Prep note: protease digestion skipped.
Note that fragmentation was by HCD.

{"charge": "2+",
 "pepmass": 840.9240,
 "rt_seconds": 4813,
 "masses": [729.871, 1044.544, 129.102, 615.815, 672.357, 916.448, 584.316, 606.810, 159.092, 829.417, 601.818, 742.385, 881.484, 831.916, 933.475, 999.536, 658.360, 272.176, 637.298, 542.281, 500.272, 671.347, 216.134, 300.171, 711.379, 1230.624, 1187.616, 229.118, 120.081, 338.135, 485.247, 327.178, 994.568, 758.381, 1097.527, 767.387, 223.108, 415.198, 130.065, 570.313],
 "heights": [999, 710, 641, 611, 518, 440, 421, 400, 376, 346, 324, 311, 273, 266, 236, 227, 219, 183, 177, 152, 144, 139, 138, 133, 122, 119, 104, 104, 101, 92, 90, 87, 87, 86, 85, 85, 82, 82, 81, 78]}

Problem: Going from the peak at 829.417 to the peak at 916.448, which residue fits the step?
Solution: A difference of 87.031 is observed; it matches serine (S), residue mass 87.032.

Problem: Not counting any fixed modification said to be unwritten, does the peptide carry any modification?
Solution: Yes - acetylation on the N-terminus.

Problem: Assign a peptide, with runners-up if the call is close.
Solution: (+42.01)-AGRSAVSASSKWLDGF (99%)

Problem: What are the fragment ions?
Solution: 729.871 (b14²⁺), 1044.544 (b11), 615.815 (b12²⁺), 672.357 (b13²⁺), 916.448 (b10), 584.316 (b6), 606.810 (b12-H2O²⁺), 159.092 (W immonium), 829.417 (b9), 742.385 (b8), 831.916 (prec-H2O²⁺), 272.176 (internal-WL-CO), 637.298 (y5), 671.347 (b7), 216.134 (internal-SK), 300.171 (internal-WL), 1230.624 (b12), 229.118 (internal-LD), 120.081 (F immonium), 338.135 (y3), 485.247 (b5), 327.178 (b3), 758.381 (b15²⁺), 1097.527 (y10), 223.108 (y2), 415.198 (internal-WLD)

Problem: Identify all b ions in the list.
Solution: b3, b5, b6, b7, b8, b9, b10, b11, b12, b13, b14 and b15.